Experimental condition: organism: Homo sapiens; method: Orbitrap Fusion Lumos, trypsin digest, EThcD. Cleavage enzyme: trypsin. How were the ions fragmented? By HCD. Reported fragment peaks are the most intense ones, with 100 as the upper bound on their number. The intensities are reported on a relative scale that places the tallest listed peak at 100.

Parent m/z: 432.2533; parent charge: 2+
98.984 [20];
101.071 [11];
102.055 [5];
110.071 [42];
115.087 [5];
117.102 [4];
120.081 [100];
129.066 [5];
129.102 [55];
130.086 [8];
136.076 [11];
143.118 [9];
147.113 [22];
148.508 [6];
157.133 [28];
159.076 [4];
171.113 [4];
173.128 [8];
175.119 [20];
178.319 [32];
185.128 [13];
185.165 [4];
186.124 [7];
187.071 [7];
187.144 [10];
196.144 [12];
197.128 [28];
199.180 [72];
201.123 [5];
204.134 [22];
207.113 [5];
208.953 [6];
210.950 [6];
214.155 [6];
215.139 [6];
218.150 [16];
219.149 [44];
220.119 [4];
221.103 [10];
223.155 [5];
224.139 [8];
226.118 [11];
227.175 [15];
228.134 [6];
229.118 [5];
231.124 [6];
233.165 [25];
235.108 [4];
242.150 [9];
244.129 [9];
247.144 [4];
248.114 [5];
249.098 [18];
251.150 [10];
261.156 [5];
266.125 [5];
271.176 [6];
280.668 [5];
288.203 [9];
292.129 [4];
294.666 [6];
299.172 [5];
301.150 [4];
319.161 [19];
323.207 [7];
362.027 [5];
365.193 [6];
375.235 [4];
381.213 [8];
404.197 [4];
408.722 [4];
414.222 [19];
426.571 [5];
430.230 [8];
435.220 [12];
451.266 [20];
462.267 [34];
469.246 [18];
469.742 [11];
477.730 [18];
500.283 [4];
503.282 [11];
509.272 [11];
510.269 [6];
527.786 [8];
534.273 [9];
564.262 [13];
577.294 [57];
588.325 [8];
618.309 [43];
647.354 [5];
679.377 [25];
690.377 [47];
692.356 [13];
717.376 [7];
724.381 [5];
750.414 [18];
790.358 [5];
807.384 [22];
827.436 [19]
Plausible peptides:
1. LAGLGAYAK, probability 0.90
Mods: none | Elemental formula: C40H66N10O11 | Calculated mass: 862.4913 Da | Precursor mass error: +0.9 ppm | Matched intensity: 18% | Precursor neutral mass: 862.492 Da
Fragment assignments: 129.102 y1-H2O, 130.086 y1-NH3, 136.076 immonium Y, 147.113 y1, 157.133 a2, 185.128 b2, 201.123 y2-NH3, 214.155 a3, 218.150 y2, 224.139 b3-H2O, 242.150 b3, 381.213 y3, 435.220 y4-NH3, 509.272 y5, 679.377 y7, 750.414 y8